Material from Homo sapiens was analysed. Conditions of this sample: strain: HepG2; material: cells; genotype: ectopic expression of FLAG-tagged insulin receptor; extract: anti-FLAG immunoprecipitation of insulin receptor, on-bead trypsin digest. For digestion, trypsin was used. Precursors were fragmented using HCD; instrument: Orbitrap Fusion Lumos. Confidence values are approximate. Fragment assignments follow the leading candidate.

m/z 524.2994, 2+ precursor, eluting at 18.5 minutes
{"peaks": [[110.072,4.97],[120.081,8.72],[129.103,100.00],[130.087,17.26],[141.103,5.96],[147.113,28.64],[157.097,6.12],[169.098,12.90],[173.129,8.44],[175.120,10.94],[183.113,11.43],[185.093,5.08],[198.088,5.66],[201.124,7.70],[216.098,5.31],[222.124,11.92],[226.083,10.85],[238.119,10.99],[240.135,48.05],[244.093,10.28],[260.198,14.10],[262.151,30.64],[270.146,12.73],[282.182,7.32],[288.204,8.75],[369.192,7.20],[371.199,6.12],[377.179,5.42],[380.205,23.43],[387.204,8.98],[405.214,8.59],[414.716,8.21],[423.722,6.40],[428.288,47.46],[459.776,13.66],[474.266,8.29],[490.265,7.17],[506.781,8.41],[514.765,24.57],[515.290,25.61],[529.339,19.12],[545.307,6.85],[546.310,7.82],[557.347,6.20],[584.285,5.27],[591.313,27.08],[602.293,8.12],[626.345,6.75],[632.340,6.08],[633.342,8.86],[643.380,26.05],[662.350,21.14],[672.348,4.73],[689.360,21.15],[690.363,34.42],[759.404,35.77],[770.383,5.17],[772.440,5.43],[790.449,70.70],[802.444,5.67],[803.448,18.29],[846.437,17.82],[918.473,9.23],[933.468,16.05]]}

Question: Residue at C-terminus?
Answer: Lysine (K)

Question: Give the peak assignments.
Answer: 147.113: y1+ +K; 260.198: y2+ +L; 428.288: y4+ +PA; 529.339: y5+ +T; 643.380: y6+ +N; 790.449: y7+ +F; 459.776: y8++ +K; 405.214: b3+ +EKF; 129.103: y1-H2O+; 130.087: y1-NH3+; 772.440: y7-H2O+; 240.135: b2-H2O+; 387.204: b3-H2O+; 602.293: b5-H2O+; 770.383: b7-H2O+; 515.290: precursor-H2O++; 270.146: int. TPA; 282.182: int. PAL; 120.081: imm. F

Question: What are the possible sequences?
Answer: EKFNTPALK
Certainty: 0.90